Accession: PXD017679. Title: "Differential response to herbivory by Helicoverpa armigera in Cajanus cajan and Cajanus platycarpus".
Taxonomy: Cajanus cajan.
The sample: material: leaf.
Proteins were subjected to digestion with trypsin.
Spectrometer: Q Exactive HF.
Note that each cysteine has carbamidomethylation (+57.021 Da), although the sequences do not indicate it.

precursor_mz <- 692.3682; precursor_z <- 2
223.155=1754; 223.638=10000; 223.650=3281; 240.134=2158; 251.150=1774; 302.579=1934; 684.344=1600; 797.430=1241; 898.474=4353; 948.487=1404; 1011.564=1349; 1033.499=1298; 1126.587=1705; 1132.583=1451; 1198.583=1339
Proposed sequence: EKDITLSGEHVR (0.90)
PTMs: none
Formula: C58H98N18O21
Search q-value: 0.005
Source protein: DNA gyrase subunit B (KK1_009648, A0A151TTM7)
Order not fixed by the main ion series: E1-K2, S7-R12
Explained peaks: 684.344 (y6), 797.430 (y7), 898.474 (y8), 1011.564 (y9), 1126.587 (y10), 240.134 (b2-H2O)